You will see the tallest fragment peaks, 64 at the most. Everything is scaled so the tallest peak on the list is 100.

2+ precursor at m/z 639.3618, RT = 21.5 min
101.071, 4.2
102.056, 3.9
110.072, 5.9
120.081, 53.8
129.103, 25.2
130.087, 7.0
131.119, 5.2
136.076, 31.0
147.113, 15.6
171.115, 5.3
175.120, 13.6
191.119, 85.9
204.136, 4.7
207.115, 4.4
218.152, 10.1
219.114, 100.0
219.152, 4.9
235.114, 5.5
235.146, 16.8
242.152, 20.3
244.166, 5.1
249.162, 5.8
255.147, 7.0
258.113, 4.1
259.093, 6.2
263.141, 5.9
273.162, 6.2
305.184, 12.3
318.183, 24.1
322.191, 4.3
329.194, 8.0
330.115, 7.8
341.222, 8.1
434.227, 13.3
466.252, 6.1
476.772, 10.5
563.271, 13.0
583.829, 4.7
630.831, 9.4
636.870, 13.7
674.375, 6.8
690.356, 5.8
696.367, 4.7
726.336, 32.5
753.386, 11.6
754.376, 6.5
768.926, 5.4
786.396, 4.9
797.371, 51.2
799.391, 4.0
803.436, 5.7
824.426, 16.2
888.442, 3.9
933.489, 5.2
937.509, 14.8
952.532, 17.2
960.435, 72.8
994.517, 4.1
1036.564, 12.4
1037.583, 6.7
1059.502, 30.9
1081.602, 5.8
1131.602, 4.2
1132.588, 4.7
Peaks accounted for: y1 +R at 175.120, y3 +PG at 329.194, y4 +H at 466.252, y6 +MV at 696.367, y7 +G at 753.386, y8 +A at 824.426, y9 +L at 937.509, y10 +V at 1036.564, b2 +LQ at 242.152, b3 +V at 341.222, imm(Q) at 101.071, imm(H) at 110.072
Proposed sequence: LQVLAGMVHPGR
Reliability: 90%
Lower-ranked matches: none in contention
Formula: C56H96N18O14S
Precursor mass error: +1.3 ppm
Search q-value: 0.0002
From protein: Ribosome-binding ATPase YchF (ychF, A0A8S0WVQ8)
Taxon: Acididesulfobacillus acetoxydans
Probable co-eluting peptide: AFVYAYEESAK, charge 2, m/z 639.31; its peaks: y1 at 147.113, y2 at 218.152, b2 at 219.114, y3 at 305.184, b3 at 318.183, y4 at 434.227, y5 at 563.271, y6 at 726.336, y7 at 797.371, y8 at 960.435, y9 at 1059.502

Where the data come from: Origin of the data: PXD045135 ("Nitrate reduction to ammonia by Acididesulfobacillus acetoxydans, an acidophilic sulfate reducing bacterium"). The sample under study is from Acididesulfobacillus acetoxydans. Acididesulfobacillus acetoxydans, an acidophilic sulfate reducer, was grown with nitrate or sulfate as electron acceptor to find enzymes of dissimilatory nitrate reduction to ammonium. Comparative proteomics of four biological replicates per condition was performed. Sample details: strain: DSM 29876; material: cells; medium: anoxic basal medium with glycerol and yeast extract; time: mid-exponential phase; treatment: nitrate as electron acceptor (20 mM nitrate). Proteins were cut into peptides with trypsin. Fragment spectra were generated by HCD and measured on Orbitrap Exploris 480.